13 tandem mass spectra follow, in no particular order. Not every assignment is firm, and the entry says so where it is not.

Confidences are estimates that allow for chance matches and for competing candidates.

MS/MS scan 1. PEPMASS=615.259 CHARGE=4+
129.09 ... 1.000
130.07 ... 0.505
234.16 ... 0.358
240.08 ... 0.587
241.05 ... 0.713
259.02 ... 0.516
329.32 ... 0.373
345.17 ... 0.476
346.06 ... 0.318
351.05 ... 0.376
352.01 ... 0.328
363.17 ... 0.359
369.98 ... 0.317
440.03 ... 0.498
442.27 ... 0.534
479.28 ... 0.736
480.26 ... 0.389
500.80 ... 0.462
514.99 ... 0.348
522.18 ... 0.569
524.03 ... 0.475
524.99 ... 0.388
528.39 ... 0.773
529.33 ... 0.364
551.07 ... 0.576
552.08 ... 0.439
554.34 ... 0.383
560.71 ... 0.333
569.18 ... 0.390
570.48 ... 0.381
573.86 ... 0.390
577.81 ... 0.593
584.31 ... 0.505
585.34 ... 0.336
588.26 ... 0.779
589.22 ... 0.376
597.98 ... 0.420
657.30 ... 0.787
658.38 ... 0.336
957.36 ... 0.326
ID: EKAEEEGGSEEEVGDKS(ph)PQESK
Conf.: 98%
Close rivals: nothing close
Peak annotations: 234.16 [y2] | 363.17 [y3] | 588.26 [y5] | 129.09 [y1-H2O] | 657.30 [y6-H3PO4] | 329.32 [b3 or y6-H3PO4²⁺] | 589.22 [y5 iso1] | 658.38 [y6-H3PO4 iso1]

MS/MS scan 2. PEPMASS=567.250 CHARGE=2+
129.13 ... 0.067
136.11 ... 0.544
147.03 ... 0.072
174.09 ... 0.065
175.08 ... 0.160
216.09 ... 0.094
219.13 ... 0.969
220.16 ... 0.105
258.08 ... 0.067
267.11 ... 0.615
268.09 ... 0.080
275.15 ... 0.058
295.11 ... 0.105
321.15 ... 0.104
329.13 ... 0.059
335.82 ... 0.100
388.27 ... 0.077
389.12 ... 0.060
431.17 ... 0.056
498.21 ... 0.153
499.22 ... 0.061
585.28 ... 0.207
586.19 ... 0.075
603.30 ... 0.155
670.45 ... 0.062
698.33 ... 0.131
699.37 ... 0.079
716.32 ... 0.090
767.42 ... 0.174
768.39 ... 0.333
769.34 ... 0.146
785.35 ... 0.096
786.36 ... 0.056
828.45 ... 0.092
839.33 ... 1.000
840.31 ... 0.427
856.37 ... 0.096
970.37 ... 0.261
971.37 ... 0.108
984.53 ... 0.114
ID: M(ox)EASET(ph)LKK selected as M+1
Conf.: 95%
Close rivals: nothing close
Peak annotations: 147.03 [y1] | 275.15 [y2] | 388.27 [y3] | 698.33 [y5] | 785.35 [y6] | 856.37 [y7] | 129.13 [y1-H2O] | 258.08 [y2-NH3] | 767.42 [y6-H2O] | 768.39 [y6-NH3] | 839.33 [y7-NH3] | 769.34 [y6-NH3 iso1] | 786.36 [y6 iso1] | 840.31 [y7-NH3 iso1]

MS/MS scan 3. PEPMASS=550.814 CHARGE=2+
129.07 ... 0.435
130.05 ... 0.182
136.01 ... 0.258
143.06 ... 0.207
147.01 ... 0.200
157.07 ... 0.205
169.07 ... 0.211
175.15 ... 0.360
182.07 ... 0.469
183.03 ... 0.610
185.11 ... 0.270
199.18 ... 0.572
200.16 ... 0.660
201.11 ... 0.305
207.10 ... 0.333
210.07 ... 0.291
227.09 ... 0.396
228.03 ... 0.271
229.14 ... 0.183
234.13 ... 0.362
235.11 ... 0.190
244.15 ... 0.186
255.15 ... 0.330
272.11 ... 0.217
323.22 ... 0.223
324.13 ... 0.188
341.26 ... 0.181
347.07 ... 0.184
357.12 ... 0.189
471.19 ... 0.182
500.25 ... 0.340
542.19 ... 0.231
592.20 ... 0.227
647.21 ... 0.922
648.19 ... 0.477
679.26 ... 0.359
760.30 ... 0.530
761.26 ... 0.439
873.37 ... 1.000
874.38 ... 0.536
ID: VKIIPT(ph)PPR
Conf.: 95%
Close rivals: nothing close
Peak annotations: 175.15 [y1] | 272.11 [y2] | 647.21 [y5] | 760.30 [y6] | 873.37 [y7] | 341.26 [b3] | 157.07 [y1-H2O] | 210.07 [b2-H2O] | 323.22 [b3-H2O] | 200.16 [a2] | 648.19 [y5 iso1] | 874.38 [y7 iso1]

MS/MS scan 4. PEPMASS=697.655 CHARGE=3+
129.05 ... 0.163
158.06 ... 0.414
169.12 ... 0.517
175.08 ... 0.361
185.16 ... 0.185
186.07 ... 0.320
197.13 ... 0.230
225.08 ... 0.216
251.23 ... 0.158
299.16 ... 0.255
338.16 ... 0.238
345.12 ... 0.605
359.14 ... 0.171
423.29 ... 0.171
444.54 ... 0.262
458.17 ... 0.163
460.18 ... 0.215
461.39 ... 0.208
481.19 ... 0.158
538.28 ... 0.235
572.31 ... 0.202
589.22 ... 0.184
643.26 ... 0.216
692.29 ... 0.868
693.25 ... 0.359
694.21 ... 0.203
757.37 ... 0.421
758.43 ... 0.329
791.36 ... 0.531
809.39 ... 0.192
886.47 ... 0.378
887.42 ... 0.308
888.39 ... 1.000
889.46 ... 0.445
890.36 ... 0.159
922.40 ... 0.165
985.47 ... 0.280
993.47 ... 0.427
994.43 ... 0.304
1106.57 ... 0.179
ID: NALIS(ph)HLDGTTPVCEDIGR
Conf.: 60%
Close rivals: NALISHLDGTT(ph)PVCEDIGR [25%]; NALISHLDGT(ph)TPVCEDIGR [10%]
Same sequence; the site is what is uncertain.
Peak annotations for the first candidate: 175.08 [y1] | 345.12 [y3] | 460.18 [y4] | 589.22 [y5] | 692.29 [y6] | 791.36 [y7] | 888.39 [y8] | 186.07 [b2] | 299.16 [b3] | 359.14 [b6²⁺] | 572.31 [y5-NH3] | 481.19 [b5-H3PO4] | 158.06 [a2] | 693.25 [y6 iso1] | 889.46 [y8 iso1]

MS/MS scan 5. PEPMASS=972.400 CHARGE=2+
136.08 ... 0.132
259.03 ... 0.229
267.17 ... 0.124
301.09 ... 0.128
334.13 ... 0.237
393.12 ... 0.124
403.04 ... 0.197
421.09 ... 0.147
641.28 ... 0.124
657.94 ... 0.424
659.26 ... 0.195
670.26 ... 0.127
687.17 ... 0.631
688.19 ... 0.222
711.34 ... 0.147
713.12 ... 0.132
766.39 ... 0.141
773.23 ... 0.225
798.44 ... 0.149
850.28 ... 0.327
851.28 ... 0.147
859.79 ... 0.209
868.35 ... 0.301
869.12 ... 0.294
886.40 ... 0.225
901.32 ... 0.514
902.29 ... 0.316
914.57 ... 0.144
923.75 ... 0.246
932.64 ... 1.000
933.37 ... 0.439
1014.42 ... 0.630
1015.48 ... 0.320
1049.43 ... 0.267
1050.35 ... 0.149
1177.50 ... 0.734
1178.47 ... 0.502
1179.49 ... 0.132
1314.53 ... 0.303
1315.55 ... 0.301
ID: (ac)-SFGS(ph)EHYLCSASSYRK
Conf.: 85%
Close rivals: (ac)-S(ph)FGSEHYLCSASSYRK [15%]
Same sequence; the site is what is uncertain.
Peak annotations for the first candidate: 711.34 [y6] | 798.44 [y7] | 901.32 [y8] | 1014.42 [y9] | 1177.50 [y10] | 1314.53 [y11] | 657.94 [y11²⁺] | 334.13 [b3] | 259.03 [b2-H2O] | 403.04 [b4-H3PO4] | 850.28 [b15-H3PO4²⁺] | 923.75 [prec-H3PO4²⁺] | 136.08 [Imm-Y] | 902.29 [y8 iso1] | 1015.48 [y9 iso1] | 1178.47 [y10 iso1] | 1315.55 [y11 iso1]

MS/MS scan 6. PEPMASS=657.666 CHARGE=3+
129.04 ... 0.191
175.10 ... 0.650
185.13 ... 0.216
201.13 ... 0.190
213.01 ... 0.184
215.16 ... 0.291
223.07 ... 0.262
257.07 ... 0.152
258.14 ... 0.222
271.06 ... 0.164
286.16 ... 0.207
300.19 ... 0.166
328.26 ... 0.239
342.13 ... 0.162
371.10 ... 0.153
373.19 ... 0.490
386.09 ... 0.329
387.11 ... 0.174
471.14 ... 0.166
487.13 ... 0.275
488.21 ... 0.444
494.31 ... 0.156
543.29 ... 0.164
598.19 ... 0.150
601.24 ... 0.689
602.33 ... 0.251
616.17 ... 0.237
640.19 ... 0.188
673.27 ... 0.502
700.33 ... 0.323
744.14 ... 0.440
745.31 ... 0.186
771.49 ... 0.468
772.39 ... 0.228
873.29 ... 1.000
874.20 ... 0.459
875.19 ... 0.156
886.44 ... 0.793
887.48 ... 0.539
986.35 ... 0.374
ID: KEQSLSRASLTAGLWS(ph)R selected as M+1
Conf.: 98%
Close rivals: nothing close
Peak annotations: 175.10 [y1] | 342.13 [y2] | 258.14 [b2] | 386.09 [b3] | 673.27 [b6] | 494.31 [b9²⁺] | 601.24 [b11²⁺] | 543.29 [y4-H3PO4] | 700.33 [y13-H3PO4²⁺] | 744.14 [y14-H3PO4²⁺]

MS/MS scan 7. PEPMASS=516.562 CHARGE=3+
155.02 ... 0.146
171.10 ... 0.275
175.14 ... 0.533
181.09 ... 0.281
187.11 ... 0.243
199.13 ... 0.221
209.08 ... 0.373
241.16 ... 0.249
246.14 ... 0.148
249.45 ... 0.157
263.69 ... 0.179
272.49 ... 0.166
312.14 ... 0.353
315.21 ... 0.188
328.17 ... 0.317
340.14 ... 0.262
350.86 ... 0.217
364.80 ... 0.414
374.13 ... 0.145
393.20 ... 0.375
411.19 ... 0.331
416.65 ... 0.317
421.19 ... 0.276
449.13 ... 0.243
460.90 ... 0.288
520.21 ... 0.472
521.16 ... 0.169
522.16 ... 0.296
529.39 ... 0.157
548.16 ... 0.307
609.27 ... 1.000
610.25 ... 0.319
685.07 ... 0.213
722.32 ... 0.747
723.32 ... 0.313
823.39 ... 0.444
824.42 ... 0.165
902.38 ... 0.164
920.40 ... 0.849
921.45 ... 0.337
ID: VCHAHPT(ph)LSEAFR
Conf.: 99%
Close rivals: nothing close
Peak annotations: 175.14 [y1] | 393.20 [y3] | 522.16 [y4] | 609.27 [y5] | 722.32 [y6] | 340.14 [b3] | 411.19 [b4] | 548.16 [b5] | 902.38 [y8-H3PO4] | 364.80 [b7-H3PO4²⁺] | 421.19 [b8-H3PO4²⁺] | 529.39 [b10-H3PO4²⁺] | 312.14 [a3] | 520.21 [y9-H3PO4²⁺ or a5] | 610.25 [y5 iso1] | 723.32 [y6 iso1]

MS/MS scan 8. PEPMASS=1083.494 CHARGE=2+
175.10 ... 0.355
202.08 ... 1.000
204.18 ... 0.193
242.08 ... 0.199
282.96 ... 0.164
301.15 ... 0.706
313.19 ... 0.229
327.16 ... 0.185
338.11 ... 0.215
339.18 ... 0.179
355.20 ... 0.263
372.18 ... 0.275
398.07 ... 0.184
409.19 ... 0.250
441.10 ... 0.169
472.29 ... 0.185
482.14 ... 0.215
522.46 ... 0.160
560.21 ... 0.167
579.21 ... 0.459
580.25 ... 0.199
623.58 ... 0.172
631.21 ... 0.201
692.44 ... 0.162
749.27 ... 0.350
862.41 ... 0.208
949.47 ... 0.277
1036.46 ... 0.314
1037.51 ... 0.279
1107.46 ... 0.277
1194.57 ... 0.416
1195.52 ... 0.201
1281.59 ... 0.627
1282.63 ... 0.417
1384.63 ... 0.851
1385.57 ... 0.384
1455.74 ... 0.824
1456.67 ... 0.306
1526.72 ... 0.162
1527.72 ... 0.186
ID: SNVAS(ph)TAACSSASSLGLGLAYR
Conf.: 85%
Close rivals: SNVAST(ph)AACSSASSLGLGLAYR [15%]
Same sequence; the site is what is uncertain.
Peak annotations for the first candidate: 175.10 [y1] | 338.11 [y2] | 409.19 [y3] | 579.21 [y5] | 692.44 [y6] | 749.27 [y7] | 862.41 [y8] | 949.47 [y9] | 1036.46 [y10] | 1107.46 [y11] | 1194.57 [y12] | 1281.59 [y13] | 1384.63 [y14] | 1455.74 [y15] | 1526.72 [y16] | 202.08 [b2] | 301.15 [b3] | 372.18 [b4] | 282.96 [b3-H2O] | 355.20 [b4-NH3] | 441.10 [b5-H3PO4] | 580.25 [y5 iso1] | 1195.52 [y12 iso1] | 1282.63 [y13 iso1] | 1385.57 [y14 iso1] | 1456.67 [y15 iso1] | 1527.72 [y16 iso1]

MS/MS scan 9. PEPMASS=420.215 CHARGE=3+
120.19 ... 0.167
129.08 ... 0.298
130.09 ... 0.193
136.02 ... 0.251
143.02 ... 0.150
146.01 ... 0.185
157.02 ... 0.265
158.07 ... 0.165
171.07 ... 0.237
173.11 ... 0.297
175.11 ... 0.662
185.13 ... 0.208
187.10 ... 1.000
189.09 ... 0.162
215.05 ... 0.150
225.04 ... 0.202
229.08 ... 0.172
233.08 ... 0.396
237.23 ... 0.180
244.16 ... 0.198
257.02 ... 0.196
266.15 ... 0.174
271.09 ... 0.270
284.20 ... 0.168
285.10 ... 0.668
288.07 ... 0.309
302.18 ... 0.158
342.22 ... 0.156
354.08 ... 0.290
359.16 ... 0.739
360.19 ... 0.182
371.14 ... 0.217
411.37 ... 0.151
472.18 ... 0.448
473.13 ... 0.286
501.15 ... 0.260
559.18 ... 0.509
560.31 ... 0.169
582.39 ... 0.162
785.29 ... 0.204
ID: RQS(ph)FTSLALR
Conf.: 65%
Close rivals: RQSFT(ph)SLALR [30%]
Same sequence; the site is what is uncertain.
Peak annotations for the first candidate: 175.11 [y1] | 288.07 [y2] | 359.16 [y3] | 472.18 [y4] | 559.18 [y5] | 285.10 [b2] | 143.02 [b2²⁺] | 157.02 [y1-H2O] | 354.08 [b3-H3PO4] | 501.15 [b4-H3PO4] | 129.08 [a1] | 257.02 [a2] | 271.09 [y2-NH3 or y5-H2O²⁺] | 360.19 [y3 iso1] | 560.31 [y5 iso1]

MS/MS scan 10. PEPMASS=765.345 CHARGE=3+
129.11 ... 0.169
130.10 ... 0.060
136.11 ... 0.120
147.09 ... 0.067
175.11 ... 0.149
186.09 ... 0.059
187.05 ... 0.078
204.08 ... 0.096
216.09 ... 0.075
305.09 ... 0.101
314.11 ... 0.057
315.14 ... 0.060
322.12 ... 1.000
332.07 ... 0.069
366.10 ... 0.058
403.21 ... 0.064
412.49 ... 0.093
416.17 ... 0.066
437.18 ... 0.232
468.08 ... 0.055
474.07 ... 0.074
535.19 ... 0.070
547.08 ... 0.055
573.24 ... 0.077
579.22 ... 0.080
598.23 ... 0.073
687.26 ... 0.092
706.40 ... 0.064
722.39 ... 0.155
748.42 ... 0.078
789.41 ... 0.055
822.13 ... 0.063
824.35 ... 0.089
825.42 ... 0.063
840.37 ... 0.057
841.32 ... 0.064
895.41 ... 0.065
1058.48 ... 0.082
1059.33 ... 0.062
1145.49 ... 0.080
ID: KSDIYVCM(ox)IS(ph)YAHNVAAQGK
Conf.: 50%
Close rivals: KSDIY(ph)VCM(ox)ISYAHNVAAQGK [25%]; KS(ph)DIYVCM(ox)ISYAHNVAAQGK [10%]; KSDIYVCM(ox)ISY(ph)AHNVAAQGK [5%]
Same sequence; the site is what is uncertain.
Peak annotations for the first candidate: 147.09 [y1] | 204.08 [y2] | 332.07 [y3] | 403.21 [y4] | 474.07 [y5] | 573.24 [y6] | 687.26 [y7] | 824.35 [y8] | 412.49 [y8²⁺] | 895.41 [y9] | 1058.48 [y10] | 216.09 [b2] | 706.40 [b6] | 535.19 [b9²⁺] | 129.11 [y1-H2O] | 186.09 [y2-H2O] | 187.05 [y2-NH3] | 315.14 [y3-NH3] | 416.17 [a4] | 579.22 [a5] | 136.11 [Imm-Y] | 1059.33 [y10 iso1]

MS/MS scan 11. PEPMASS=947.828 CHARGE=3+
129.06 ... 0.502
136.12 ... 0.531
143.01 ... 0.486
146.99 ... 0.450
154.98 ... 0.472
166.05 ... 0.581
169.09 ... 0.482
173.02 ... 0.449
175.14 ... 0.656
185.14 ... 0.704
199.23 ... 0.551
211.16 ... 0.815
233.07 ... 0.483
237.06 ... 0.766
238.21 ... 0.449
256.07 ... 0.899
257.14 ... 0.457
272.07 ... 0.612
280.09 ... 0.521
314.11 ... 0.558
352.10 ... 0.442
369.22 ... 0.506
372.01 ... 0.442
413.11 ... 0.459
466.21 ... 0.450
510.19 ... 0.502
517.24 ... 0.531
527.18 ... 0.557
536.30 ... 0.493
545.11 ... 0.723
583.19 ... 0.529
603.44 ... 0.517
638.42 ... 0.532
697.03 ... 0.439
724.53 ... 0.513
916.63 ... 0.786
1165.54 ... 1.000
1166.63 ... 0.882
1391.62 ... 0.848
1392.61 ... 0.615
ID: no confident match

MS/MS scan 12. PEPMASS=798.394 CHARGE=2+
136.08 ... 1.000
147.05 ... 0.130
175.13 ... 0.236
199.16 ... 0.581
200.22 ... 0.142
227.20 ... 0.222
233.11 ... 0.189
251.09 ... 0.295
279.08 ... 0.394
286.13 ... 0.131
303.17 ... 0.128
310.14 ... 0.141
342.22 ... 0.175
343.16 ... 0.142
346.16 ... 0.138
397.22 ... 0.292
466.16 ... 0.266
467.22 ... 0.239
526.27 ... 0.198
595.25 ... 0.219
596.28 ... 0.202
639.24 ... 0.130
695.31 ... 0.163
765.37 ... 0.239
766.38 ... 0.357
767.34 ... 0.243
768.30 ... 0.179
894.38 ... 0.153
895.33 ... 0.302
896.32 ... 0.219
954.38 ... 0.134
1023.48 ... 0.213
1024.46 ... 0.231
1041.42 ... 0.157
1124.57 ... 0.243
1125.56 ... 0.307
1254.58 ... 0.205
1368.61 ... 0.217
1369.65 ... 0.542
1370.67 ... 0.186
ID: unknown

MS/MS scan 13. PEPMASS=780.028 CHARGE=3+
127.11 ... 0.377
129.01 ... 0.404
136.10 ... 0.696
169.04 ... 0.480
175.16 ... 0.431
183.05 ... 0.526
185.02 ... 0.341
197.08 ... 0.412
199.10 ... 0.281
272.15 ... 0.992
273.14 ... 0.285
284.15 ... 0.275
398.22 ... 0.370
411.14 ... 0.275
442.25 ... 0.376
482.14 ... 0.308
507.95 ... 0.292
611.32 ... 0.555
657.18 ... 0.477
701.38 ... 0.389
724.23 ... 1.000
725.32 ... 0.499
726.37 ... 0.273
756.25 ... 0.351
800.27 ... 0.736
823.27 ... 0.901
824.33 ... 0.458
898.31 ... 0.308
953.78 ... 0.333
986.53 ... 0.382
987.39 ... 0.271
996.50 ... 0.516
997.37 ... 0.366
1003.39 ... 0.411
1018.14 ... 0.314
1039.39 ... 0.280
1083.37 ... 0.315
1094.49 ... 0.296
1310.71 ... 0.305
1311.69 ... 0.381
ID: no reliable match

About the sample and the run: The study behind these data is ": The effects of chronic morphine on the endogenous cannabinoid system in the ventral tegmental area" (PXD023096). Origin (species): Rattus norvegicus. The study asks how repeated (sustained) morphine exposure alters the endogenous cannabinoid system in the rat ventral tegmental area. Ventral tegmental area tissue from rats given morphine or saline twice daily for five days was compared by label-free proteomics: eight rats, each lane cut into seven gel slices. Instrument used: Orbitrap Fusion Lumos. MS2 resolution: low (0.5 m/z tolerance).